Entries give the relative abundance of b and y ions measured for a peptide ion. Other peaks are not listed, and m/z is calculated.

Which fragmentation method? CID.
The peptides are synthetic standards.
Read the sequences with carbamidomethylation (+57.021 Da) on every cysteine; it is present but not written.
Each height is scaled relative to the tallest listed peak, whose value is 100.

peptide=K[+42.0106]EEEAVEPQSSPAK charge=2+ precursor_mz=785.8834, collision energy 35
300.155 [13] <b2>
315.203 [8] <y3>
402.235 [6] <y4>
429.198 [11] <b3>
489.267 [6] <y5>
541.754 [2] <b9²⁺>
558.241 [16] <b4>
571.788 [2] <y11²⁺>
617.325 [2] <y6>
629.278 [18] <b5>
636.309 [4] <y12²⁺>
677.312 [1] <b12²⁺>
700.831 [1] <y13²⁺>
712.831 [2] <b13²⁺>
714.378 [96] <y7>
728.346 [49] <b6>
843.421 [100] <y8>
857.389 [50] <b7>
942.489 [42] <y9>
954.441 [1] <b8>
1013.526 [30] <y10>
1082.500 [5] <b9>
1142.569 [15] <y11>
1169.532 [5] <b10>
1256.564 [17] <b11>
1271.611 [29] <y12>
1400.654 [1] <y13>
1424.654 [3] <b13>

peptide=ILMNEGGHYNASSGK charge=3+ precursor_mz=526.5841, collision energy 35
227.175 [7] <b2>
489.225 [5] <y10²⁺>
553.747 [2] <y11²⁺>
610.768 [10] <y12²⁺>
676.288 [100] <y13²⁺>
732.830 [16] <y14²⁺>

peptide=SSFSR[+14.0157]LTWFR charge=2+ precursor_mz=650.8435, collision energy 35
290.148 [2] <b5²⁺>
322.187 [13] <y2>
361.703 [3] <y5²⁺>
397.214 [1] <b7²⁺>
409.172 [8] <b4>
446.761 [10] <y6²⁺>
490.253 [16] <b8²⁺>
508.267 [28] <y3>
563.788 [10] <b9²⁺>
579.289 [17] <b5>
607.327 [21] <y9²⁺>
609.314 [66] <y4>
692.373 [13] <b6>
722.398 [83] <y5>
793.420 [43] <b7>
892.515 [5] <y6>
979.500 [45] <b8>
1126.616 [100] <y8>